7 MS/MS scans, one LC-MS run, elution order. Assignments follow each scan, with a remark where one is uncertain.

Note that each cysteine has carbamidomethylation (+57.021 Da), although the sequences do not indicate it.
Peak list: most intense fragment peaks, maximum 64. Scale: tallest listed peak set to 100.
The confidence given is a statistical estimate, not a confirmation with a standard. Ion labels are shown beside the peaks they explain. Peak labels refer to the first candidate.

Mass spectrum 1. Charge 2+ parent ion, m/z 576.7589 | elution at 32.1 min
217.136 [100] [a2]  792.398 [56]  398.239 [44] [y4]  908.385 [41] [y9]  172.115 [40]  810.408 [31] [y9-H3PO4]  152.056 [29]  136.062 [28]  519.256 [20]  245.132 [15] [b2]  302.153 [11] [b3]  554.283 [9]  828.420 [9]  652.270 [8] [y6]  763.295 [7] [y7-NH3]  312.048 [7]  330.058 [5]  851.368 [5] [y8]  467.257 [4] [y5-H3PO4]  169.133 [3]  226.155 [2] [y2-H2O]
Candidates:
* MIGAQSS(+79.97)PGPK | 80%
* MIGAQS(+79.97)SPGPK | 5%
* another sequence or form | 15%
Taxon: Homo sapiens
Precursor neutral mass: 1151.503 Da

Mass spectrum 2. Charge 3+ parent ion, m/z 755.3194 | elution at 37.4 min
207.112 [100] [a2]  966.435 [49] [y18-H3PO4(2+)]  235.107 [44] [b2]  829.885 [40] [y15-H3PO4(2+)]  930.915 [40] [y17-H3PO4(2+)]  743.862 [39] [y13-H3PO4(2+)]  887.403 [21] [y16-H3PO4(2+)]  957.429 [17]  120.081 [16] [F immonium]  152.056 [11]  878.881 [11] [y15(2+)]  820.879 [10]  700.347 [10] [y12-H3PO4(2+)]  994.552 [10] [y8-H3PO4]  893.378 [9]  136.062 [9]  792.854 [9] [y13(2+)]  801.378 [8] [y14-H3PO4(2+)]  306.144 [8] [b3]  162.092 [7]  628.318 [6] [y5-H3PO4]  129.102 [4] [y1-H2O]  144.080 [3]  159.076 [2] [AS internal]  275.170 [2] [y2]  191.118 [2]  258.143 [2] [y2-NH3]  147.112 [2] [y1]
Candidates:
* SFASDGDSGTCSPLRHS(+79.97)FQK | 60%
* SFASDGDSGTCS(+79.97)PLRHSFQK | 30%
Taxon: Homo sapiens
Precursor neutral mass: 2262.936 Da

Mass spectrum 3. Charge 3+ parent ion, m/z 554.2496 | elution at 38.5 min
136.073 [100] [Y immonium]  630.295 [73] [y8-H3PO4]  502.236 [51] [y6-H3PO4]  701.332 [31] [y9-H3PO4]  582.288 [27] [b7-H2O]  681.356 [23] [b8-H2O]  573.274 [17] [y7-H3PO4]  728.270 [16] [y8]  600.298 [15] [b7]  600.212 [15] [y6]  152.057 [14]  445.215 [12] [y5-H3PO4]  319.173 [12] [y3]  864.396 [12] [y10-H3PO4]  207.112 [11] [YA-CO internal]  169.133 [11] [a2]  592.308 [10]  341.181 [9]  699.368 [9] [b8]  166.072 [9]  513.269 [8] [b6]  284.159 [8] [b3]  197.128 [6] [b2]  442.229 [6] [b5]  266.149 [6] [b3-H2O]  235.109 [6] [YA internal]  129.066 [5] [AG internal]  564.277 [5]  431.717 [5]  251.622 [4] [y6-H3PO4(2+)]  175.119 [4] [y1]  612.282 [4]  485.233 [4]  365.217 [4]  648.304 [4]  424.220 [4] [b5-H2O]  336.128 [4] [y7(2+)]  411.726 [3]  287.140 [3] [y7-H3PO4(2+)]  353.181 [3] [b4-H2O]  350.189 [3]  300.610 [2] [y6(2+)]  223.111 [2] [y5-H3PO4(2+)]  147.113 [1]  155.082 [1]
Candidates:
* PVSSAASVYAGAGGS(+79.97)GSR | 90%
* PVSSAASVYAGAGGSGS(+79.97)R | 5%
PTMs: phosphorylation on S15
Matched intensity: 87%
Bonds covered: 11 of 17
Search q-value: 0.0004
Taxon: Homo sapiens
Precursor neutral mass: 1659.727 Da
Residues whose order the peaks leave open: P1-V2, S4-A5, Y9-A10, G13-S15, G16-S17

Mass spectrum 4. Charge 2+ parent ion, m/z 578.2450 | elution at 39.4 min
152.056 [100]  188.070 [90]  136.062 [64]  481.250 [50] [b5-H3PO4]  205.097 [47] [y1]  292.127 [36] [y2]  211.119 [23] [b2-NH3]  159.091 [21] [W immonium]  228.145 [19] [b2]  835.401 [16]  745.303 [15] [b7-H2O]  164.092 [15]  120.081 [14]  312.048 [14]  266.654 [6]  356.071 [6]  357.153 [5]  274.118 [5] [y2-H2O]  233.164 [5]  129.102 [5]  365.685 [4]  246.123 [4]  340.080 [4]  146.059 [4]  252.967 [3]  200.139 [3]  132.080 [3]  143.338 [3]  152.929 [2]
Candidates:
* ARPSS(+79.97)PSTSW | 70%
* ARPS(+79.97)SPSTSW | 20%
Taxon: Homo sapiens
Precursor neutral mass: 1154.475 Da

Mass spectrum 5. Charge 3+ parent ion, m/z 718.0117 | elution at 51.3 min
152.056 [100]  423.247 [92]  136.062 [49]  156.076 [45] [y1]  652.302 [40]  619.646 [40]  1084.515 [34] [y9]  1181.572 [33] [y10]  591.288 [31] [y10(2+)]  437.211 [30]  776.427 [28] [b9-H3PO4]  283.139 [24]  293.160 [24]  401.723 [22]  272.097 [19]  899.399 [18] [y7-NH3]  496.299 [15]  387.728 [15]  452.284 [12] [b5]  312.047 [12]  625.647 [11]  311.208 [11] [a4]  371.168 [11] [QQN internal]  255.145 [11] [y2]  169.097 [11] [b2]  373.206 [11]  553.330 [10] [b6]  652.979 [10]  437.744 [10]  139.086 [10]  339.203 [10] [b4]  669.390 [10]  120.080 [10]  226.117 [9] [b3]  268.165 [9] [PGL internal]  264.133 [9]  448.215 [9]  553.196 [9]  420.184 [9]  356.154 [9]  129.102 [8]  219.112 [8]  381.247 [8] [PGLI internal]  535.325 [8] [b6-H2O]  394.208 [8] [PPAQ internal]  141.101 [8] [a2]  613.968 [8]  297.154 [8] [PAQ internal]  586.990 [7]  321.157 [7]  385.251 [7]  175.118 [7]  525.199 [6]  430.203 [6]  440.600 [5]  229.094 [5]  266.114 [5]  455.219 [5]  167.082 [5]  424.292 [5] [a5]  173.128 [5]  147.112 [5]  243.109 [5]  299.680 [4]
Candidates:
* APGLITPGS(+79.97)PPPAQQNQYVH | 85%
* APGLIT(+79.97)PGSPPPAQQNQYVH | 15%
PTMs: phosphorylation on S9
Matched intensity: 32%
Bonds covered: 9 of 19
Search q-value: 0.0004
Taxon: Homo sapiens
Precursor neutral mass: 2151.013 Da
Residues whose order the peaks leave open: A1-P2, P7-P10, P12-Y18

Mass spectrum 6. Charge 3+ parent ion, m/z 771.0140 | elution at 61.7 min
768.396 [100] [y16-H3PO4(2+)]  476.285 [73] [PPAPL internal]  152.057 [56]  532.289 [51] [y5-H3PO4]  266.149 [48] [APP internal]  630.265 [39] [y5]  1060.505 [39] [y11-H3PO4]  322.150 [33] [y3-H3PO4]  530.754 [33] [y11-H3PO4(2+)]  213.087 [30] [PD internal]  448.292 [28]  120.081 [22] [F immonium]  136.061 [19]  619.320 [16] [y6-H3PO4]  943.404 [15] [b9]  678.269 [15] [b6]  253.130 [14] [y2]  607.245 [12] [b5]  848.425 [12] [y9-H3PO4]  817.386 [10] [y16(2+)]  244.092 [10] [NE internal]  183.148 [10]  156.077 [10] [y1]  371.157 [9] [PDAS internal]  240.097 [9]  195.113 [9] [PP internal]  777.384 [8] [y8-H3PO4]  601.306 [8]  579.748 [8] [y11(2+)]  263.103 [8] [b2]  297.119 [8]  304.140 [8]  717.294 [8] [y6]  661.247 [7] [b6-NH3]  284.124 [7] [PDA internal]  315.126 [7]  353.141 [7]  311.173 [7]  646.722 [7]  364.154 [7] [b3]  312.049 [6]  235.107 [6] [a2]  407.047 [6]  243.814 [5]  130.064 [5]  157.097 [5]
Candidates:
* DFTNEAPPAPLPDASASPLS(+79.97)PH | 99%
PTMs: phosphorylation on S20
Matched intensity: 77%
Bonds covered: 10 of 21
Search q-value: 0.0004
Taxon: Homo sapiens
Precursor neutral mass: 2310.020 Da
Residues whose order the peaks leave open: D1-F2, N4-E5, P7-A9, P10-L11, P12-A16, P18-S20

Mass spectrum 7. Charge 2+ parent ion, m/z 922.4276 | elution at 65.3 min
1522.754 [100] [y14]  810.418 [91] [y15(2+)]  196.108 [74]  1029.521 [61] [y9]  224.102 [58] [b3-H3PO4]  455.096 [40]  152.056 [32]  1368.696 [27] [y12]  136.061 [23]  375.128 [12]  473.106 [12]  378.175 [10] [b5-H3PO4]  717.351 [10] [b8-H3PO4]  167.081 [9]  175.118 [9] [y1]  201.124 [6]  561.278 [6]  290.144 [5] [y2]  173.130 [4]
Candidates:
* GS(+79.97)PPGPELPIETALDDR | 90%
PTMs: phosphorylation on S2
Matched intensity: 63%
Bonds covered: 6 of 16
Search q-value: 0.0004
Taxon: Homo sapiens
Precursor neutral mass: 1842.841 Da
Residues whose order the peaks leave open: G1-S2, P4-G5, P6-L8, P9-D15

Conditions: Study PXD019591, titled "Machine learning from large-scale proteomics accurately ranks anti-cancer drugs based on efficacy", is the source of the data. Species of origin: Homo sapiens. Experimental condition: material: cancer cell line. For digestion, trypsin was used. Which instrument? Q Exactive Plus.